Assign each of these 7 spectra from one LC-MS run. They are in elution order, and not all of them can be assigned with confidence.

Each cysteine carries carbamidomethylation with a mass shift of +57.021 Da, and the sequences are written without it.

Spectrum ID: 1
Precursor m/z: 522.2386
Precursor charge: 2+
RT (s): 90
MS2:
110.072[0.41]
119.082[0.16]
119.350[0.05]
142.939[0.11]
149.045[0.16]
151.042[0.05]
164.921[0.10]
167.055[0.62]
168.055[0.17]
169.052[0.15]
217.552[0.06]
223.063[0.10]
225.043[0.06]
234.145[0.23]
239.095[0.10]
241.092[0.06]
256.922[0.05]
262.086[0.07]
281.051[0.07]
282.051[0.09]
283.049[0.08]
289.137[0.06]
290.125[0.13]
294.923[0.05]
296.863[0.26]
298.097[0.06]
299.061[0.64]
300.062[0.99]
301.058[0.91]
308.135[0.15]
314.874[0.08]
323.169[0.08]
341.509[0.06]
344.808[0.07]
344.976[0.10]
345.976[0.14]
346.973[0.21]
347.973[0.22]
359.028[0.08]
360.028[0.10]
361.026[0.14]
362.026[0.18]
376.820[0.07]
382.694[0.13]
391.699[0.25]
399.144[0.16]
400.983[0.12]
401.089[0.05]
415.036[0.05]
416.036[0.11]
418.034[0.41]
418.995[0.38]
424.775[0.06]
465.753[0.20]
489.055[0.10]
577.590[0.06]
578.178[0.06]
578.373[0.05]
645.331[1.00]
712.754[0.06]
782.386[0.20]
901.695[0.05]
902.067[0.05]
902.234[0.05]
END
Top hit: TCHPSSQAR
Est. probability: 0.80
Close rivals: other - 0.20
Assigned peaks: 110.072 is Imm-H, 262.086 is b2, 323.169 is y6(2+), 382.694 is y7-H2O(2+), 391.699 is y7(2+), 399.144 is b3, 645.331 is y6, 782.386 is y7

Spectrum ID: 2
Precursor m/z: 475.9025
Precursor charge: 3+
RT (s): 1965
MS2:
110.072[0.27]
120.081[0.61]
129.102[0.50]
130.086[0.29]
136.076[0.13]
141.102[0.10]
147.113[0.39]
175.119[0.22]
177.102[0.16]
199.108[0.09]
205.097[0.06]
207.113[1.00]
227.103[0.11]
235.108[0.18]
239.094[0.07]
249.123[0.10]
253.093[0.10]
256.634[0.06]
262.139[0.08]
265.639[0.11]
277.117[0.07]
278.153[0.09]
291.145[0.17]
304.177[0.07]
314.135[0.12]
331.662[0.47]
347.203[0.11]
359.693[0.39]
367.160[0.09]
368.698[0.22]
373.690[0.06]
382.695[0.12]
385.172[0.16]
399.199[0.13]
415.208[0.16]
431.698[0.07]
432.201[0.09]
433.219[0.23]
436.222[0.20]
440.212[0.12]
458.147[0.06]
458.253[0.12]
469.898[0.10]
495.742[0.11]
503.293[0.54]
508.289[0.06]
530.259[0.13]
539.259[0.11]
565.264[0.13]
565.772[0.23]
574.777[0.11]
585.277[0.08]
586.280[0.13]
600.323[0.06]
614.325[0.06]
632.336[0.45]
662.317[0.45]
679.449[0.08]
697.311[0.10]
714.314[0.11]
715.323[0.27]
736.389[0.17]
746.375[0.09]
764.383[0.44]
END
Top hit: EFRPPHPESAMK
Est. probability: 0.99
Close rivals: none close
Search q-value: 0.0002
Organism: Phaffia rhodozyma
Assigned peaks: 110.072 is Imm-H, 120.081 is Imm-F, 129.102 is y1-H2O, 130.086 is y1-NH3, 147.113 is y1, 199.108 is int(PE-CO), 227.103 is int(PE), 249.123 is a2, 256.634 is b4-H2O(2+), 265.639 is b4(2+), 277.117 is b2, 278.153 is y2, 304.177 is int(FR), 314.135 is int(PES), 331.662 is y6(2+), 373.690 is b6-H2O(2+), 382.695 is b6(2+), 385.172 is int(PESA), 415.208 is b3-H2O, 433.219 is b3, 436.222 is y4, 469.898 is precursor-H2O(3+), 495.742 is b8(2+), 530.259 is b9-H2O(2+), 539.259 is b9(2+), 565.264 is y5, 565.772 is b10-H2O(2+), 574.777 is b10(2+), 662.317 is y6, 736.389 is a6, 746.375 is b6-H2O, 764.383 is b6

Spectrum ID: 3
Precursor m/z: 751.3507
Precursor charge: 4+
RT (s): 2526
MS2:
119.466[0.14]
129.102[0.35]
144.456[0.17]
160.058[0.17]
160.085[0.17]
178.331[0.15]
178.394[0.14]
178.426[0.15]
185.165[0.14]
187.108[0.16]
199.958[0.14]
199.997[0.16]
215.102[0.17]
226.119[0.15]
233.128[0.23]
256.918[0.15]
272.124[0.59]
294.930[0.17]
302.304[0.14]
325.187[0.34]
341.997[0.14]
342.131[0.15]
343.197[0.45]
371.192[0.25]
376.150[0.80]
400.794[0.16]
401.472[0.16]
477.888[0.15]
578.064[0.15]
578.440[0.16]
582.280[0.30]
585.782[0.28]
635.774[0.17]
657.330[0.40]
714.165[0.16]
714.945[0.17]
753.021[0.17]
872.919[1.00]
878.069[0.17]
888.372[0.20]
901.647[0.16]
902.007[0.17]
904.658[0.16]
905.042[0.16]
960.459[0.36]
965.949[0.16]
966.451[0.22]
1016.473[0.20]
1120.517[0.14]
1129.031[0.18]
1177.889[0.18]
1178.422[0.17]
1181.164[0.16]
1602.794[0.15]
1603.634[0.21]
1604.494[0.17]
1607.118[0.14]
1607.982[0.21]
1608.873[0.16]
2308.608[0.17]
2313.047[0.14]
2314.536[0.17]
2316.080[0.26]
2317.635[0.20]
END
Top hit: VDGVPYDPQTGEPTSQNEKPEEKSK(+114.04)E
Est. probability: 0.60
Close rivals: VDGVPYDPQTGEPTSQNEKPEEK(+114.04)SKE - 0.30
The peaks do not settle the modification site.
Organism: Phaffia rhodozyma
Assigned peaks, assuming the first: 187.108 is a2, 215.102 is b2, 272.124 is b3, 343.197 is a4, 371.192 is b4, 376.150 is int(PYD), 582.280 is y14(3+), 753.021 is y19(3+), 872.919 is y14(2+), 878.069 is y22(3+), 960.459 is y7, 965.949 is y16(2+), 966.451 is y16(2+) 13C, 1016.473 is y17(2+), 1120.517 is y19-NH3(2+), 1129.031 is y19(2+)

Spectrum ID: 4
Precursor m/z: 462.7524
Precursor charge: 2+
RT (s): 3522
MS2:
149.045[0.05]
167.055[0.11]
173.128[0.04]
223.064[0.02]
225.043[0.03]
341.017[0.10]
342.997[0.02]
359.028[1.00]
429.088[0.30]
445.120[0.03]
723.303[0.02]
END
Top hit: SIYLICR
Est. probability: 0.60
Close rivals: other - 0.40
Assigned peaks: 173.128 is a2

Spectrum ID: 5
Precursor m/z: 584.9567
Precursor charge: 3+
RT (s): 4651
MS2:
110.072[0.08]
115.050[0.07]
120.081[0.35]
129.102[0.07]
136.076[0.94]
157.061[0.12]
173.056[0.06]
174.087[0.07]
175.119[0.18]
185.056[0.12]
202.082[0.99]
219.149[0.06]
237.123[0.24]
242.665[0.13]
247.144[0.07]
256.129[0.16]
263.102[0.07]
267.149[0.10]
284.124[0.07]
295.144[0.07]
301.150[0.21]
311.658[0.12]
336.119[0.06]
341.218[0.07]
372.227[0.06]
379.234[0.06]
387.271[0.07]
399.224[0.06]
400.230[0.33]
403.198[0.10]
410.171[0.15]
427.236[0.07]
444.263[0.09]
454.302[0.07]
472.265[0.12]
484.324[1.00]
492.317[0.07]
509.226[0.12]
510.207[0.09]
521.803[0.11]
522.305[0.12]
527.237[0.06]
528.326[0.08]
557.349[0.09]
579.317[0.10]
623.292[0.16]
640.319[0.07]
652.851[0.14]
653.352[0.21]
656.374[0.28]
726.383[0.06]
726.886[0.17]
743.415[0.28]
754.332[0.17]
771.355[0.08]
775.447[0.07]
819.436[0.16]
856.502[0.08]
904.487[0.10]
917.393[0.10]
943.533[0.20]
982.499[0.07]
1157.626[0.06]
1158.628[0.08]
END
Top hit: QFNHLMYYGDPVIR
Est. probability: 0.99
Close rivals: none close
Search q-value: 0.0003
Organism: Phaffia rhodozyma
Assigned peaks: 110.072 is Imm-H, 120.081 is Imm-F, 136.076 is Imm-Y, 173.056 is int(GD), 175.119 is y1, 242.665 is y4(2+), 311.658 is b5-H2O(2+), 336.119 is int(YGD), 387.271 is y3, 484.324 is y4, 509.226 is b4-H2O, 510.207 is b4-NH3, 527.237 is b4, 623.292 is b5-NH3, 640.319 is b5, 656.374 is y6, 754.332 is b6-NH3, 771.355 is b6, 819.436 is y7, 917.393 is b7-NH3, 982.499 is y8
Further peaks fit a co-eluting peptide: SNVFFDVSISQKPAGR, 3+, precursor 584.64. Ions: 202.082 is b2, 301.150 is b3, 400.230 is y4, 528.326 is y5, 743.415 is y7, 856.502 is y8, 943.533 is y9, 1157.626 is y11

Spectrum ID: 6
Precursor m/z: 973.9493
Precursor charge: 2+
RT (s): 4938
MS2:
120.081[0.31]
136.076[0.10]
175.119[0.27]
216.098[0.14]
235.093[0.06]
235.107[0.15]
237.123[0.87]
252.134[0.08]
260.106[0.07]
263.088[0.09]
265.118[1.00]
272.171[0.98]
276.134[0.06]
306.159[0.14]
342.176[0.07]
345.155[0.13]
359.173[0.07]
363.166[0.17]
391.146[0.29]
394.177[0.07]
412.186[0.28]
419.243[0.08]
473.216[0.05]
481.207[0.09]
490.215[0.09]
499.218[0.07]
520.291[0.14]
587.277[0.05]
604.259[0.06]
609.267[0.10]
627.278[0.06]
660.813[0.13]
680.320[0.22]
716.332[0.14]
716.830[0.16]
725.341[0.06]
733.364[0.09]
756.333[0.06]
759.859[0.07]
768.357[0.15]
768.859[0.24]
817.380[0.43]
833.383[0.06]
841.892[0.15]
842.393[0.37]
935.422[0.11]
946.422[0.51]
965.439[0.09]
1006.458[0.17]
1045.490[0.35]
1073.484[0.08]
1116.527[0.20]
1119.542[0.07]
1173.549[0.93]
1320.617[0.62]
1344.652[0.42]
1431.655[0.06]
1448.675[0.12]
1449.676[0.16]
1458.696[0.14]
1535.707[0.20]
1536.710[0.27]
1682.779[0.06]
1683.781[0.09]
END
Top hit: TYFSQFGAVEHCTIMR
Est. probability: 0.99
Close rivals: none close
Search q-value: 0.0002
Organism: Phaffia rhodozyma
Assigned peaks: 120.081 is Imm-F, 136.076 is Imm-Y, 175.119 is y1, 216.098 is int(SQ), 235.107 is int(FS), 237.123 is a2, 265.118 is b2, 276.134 is int(QF), 306.159 is y2, 345.155 is int(FSQ-H2O), 363.166 is int(FSQ), 394.177 is b3-H2O, 412.186 is b3, 419.243 is y3, 481.207 is b4-H2O, 499.218 is b4, 520.291 is y4, 587.277 is y10(2+), 609.267 is b5-H2O, 627.278 is b5, 660.813 is y11(2+), 680.320 is y5, 716.332 is y12-NH3(2+), 716.830 is y12-NH3(2+) 13C, 756.333 is b6-H2O, 768.357 is y13(2+), 768.859 is y13(2+) 13C, 817.380 is y6, 833.383 is y14-NH3(2+), 841.892 is y14(2+), 946.422 is y7, 965.439 is precursor-NH3(2+), 1045.490 is y8, 1116.527 is y9, 1173.549 is y10, 1320.617 is y11, 1431.655 is y12-NH3, 1448.675 is y12, 1449.676 is y12 13C, 1535.707 is y13, 1536.710 is y13 13C, 1682.779 is y14, 1683.781 is y14 13C

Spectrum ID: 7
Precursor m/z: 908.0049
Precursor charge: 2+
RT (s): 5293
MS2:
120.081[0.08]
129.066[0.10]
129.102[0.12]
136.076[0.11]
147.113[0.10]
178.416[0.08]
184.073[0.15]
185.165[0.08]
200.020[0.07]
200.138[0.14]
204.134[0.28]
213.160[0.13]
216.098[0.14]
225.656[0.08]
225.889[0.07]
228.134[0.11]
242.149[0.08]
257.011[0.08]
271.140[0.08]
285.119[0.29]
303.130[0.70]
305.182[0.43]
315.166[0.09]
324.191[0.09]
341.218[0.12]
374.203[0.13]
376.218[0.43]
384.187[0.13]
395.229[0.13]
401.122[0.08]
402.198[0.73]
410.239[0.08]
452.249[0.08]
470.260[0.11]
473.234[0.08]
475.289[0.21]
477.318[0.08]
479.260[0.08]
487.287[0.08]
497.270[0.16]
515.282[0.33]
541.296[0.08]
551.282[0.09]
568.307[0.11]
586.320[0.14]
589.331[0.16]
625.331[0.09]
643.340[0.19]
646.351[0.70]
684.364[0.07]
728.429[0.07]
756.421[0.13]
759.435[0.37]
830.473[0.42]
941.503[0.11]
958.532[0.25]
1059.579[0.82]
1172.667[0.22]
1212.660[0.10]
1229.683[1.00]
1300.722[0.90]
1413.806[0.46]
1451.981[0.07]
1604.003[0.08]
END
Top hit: SSQVLAGLTQALGNVATGK
Est. probability: 0.99
Close rivals: none close
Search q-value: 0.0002
Organism: Phaffia rhodozyma
Assigned peaks: 129.066 is int(AG), 129.102 is y1-H2O, 147.113 is y1, 185.165 is int(VL-CO), 200.138 is int(QV-CO), 204.134 is y2, 213.160 is int(VL), 216.098 is int(SQ), 228.134 is int(QV), 242.149 is int(LAG), 271.140 is int(GNV), 285.119 is b3-H2O, 303.130 is b3, 305.182 is y3, 315.166 is int(SQV), 341.218 is int(QVL), 374.203 is a4, 376.218 is y4, 384.187 is b4-H2O, 402.198 is b4, 475.289 is y5, 487.287 is a5, 497.270 is b5-H2O, 515.282 is b5, 568.307 is b6-H2O, 586.320 is b6, 589.331 is y6, 625.331 is b7-H2O, 643.340 is b7, 646.351 is y7, 728.429 is a8, 756.421 is b8, 759.435 is y8, 830.473 is y9, 941.503 is y10-NH3, 958.532 is y10, 1059.579 is y11, 1172.667 is y12, 1212.660 is y13-NH3, 1229.683 is y13, 1300.722 is y14, 1413.806 is y15

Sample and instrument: Organism of origin: Phaffia rhodozyma. Experimental condition: strain: CBS 6938; material: cells; time: 12 h culture; extract: K-ε-GG ubiquitin remnant peptide enrichment. Digestion was done with trypsin. Spectra from Q Exactive HF-X, fragmentation method HCD.